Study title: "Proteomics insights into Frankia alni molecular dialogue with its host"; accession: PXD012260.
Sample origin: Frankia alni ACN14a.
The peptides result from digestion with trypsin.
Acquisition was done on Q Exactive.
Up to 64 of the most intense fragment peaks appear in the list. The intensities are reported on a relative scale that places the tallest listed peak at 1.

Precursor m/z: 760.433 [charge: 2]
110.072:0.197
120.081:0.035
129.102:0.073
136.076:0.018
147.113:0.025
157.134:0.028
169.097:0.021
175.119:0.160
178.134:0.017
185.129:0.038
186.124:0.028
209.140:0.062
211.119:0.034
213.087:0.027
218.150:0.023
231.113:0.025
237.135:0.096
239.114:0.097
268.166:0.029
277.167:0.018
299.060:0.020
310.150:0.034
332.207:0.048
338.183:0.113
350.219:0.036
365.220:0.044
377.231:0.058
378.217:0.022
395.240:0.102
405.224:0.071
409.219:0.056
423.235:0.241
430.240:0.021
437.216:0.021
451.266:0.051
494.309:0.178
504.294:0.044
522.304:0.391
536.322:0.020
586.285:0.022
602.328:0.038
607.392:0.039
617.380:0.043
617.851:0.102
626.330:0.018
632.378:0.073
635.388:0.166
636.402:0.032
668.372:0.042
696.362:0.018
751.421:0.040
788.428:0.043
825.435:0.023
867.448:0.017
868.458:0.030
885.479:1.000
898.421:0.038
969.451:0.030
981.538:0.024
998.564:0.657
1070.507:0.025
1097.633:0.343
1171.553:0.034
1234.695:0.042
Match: LATHVLPSVGQLER
Match confidence: near certain, 99%
Molecular formula: C67H114N20O20 | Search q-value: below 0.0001 | Protein match: Dehydrogenase (FRAAL0440, Q0RTI3) | Protein's organism: Frankia alni | Measured neutral mass: 1518.851 Da
Ions assigned: 175.119 y1 | 602.328 y5 | 788.428 y7 | 885.479 y8 | 998.564 y9 | 1097.633 y10 | 1234.695 y11 | 617.851 y11(2+) | 668.372 y12(2+) | 185.129 b2 | 423.235 b4 | 522.304 b5 | 635.388 b6 | 868.458 y8-NH3 | 981.538 y9-NH3 | 268.166 b3-H2O | 405.224 b4-H2O | 504.294 b5-H2O | 617.380 b6-H2O | 157.134 a2 | 395.240 a4 | 494.309 a5 | 607.392 a6 | 209.140 int HV-CO | 211.119 int TH-CO | 237.135 int HV | 239.114 int TH | 310.150 int ATH | 338.183 int THV | 350.219 int HVL | 409.219 int ATHV | 451.266 int THVL | 110.072 immonium H